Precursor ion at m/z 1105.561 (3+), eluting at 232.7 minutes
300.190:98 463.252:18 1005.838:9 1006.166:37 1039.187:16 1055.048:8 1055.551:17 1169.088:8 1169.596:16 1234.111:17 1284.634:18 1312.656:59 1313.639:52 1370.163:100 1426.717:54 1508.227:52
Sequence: SLVYLDGTELDFVKEGLNEGFKFNNPNVR
Confidence in the match: about even
Other contenders: none
Neutral mass: 3313.661 Da
Assigned peaks:
1055.048,y18^2
1169.088,y20^2
1312.656,y23^2
1370.163,y24^2
1426.717,y25^2
1508.227,y26^2
300.190,b3
463.252,b4
1055.551,y18^2+i
1169.596,y20^2+i

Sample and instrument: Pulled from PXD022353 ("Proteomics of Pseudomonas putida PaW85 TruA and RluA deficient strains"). The sample analysed here came from Pseudomonas putida KT2440. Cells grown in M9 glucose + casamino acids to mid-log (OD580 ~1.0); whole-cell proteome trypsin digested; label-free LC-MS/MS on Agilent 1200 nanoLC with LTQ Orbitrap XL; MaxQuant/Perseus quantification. Conditions of this sample: strain: PaW85 (KT2440 isogenic); material: whole cells; genotype: truA deletion; medium: M9 glucose + casamino acids; time: mid-log phase. Enzyme: trypsin. The mass spectrometer used for acquisition was LTQ Orbitrap XL.